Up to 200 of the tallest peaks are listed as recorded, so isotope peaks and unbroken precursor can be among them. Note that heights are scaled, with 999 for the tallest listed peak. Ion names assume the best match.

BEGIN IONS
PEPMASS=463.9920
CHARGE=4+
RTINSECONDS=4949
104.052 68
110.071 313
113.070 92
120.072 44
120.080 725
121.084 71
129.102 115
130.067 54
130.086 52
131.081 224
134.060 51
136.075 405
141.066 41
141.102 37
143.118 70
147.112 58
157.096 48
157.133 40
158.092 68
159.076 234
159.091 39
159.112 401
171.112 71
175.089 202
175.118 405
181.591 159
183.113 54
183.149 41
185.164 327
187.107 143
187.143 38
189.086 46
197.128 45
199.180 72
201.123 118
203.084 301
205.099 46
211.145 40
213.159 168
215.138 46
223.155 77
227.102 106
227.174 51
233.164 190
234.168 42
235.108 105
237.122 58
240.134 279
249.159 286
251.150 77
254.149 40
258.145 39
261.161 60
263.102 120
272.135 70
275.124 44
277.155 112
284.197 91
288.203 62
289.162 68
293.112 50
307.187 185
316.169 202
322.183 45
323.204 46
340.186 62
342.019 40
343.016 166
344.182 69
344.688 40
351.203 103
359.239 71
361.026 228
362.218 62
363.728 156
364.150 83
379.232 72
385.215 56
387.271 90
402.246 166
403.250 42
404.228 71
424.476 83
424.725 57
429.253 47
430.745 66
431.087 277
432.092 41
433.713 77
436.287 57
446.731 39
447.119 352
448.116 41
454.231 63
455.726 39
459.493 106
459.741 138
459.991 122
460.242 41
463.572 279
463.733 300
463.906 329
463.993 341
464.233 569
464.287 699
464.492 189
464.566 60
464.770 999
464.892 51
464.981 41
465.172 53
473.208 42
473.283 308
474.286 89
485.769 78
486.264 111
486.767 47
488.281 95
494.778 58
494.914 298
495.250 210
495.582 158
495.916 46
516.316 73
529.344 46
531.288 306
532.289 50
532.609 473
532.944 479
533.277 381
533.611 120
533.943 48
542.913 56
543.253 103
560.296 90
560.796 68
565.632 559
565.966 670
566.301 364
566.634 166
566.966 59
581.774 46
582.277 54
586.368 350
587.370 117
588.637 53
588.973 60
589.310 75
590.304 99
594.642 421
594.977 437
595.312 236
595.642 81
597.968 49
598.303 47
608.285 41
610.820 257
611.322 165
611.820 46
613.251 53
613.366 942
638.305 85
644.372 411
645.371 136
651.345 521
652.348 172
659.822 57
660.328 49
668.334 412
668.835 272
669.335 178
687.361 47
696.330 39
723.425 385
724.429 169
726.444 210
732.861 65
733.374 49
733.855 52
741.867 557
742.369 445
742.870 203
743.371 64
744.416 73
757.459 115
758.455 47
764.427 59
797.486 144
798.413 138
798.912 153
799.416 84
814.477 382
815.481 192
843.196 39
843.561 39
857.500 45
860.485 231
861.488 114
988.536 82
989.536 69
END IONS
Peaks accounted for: 175.118 -> y1 +R, 289.162 -> y2 +N, 402.246 -> y3 +L, 473.283 -> y4 +A, 586.368 -> y5 +L, 723.425 -> y6 +H, 362.218 -> y6²⁺, 860.485 -> y7 +H, 430.745 -> y7²⁺, 988.536 -> y8 +Q, 494.778 -> y8²⁺, 560.296 -> y9²⁺ +M, 610.820 -> y10²⁺ +T, 668.334 -> y11²⁺ +D, 741.867 -> y12²⁺ +F, 494.914 -> y12³⁺, 798.413 -> y13²⁺ +L, 532.609 -> y13³⁺, 565.632 -> y14³⁺ +V, 424.476 -> y14⁴⁺, 594.642 -> y15³⁺ +S, 159.076 -> b2 +AS, 258.145 -> b3 +V, 158.092 -> y1-NH3, 272.135 -> y2-NH3, 385.215 -> y3-NH3, 486.264 -> y8-NH3²⁺, 659.822 -> y11-NH3²⁺, 732.861 -> y12-H2O²⁺, 141.066 -> b2-H2O, 240.134 -> b3-H2O, 131.081 -> a2, 459.493 -> p-H2O⁴⁺, 459.741 -> p-NH3⁴⁺, 463.993 -> p⁴⁺, 159.112 -> internal SV-CO, 185.164 -> internal VL-CO, 187.107 -> internal SV, 213.159 -> internal VL, 223.155 -> internal HL-CO, 233.164 -> internal LF-CO, 235.108 -> internal FD-CO, 251.150 -> internal HL, 261.161 -> internal LF, 263.102 -> internal FD, 275.124 -> internal HH, 364.150 -> internal FDT, 104.052 -> M immonium, 110.071 -> H immonium, 120.080 -> F immonium, 121.084 -> F immonium+i, 234.168 -> internal LF-CO+i, 403.250 -> y3+i, 424.725 -> y14⁴⁺+i, 459.991 -> p-NH3⁴⁺+i, 460.242 -> p-NH3⁴⁺+2i, 474.286 -> y4+i, 486.767 -> y8-NH3²⁺+i, 495.250 -> y12³⁺+i, 495.582 -> y12³⁺+2i, 495.916 -> y12³⁺+3i, 532.944 -> y13³⁺+i, 533.277 -> y13³⁺+2i, 533.611 -> y13³⁺+3i, 560.796 -> y9²⁺+i, 565.966 -> y14³⁺+i, 566.301 -> y14³⁺+2i, 566.634 -> y14³⁺+3i, 587.370 -> y5+i, 594.977 -> y15³⁺+i, 595.312 -> y15³⁺+2i, 595.642 -> y15³⁺+3i, 611.322 -> y10²⁺+i, 611.820 -> y10²⁺+2i, 660.328 -> y11-NH3²⁺+i, 668.835 -> y11²⁺+i, 669.335 -> y11²⁺+2i, 724.429 -> y6+i, 742.369 -> y12²⁺+i, 742.870 -> y12²⁺+2i, 743.371 -> y12²⁺+3i, 798.912 -> y13²⁺+i, 799.416 -> y13²⁺+2i, 861.488 -> y7+i, 989.536 -> y8+i
Call: ASVLFDTMQHHLALNR 0.99
Mods: none; Molecular formula: C81H129N25O23S; Explained intensity: 52%; Cleavages seen: 15 of 15; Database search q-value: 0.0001; Organism: Homo sapiens; Stretches of unproven order: none
Apparently also in the isolation window: MALPELVR [z=2] - 203.084 -> b2, 316.169 -> b3, 387.271 -> y3, 516.316 -> y4, 613.366 -> y5, 797.486 -> y7

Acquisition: organism=Homo sapiens. The sample: material: sural nerve tissue, fresh frozen; extract: RIPA buffer then 8 M urea, Bullet Blender; dose: 4700 µg tissue. The digesting enzyme was trypsin. Instrument: Orbitrap Eclipse, HCD.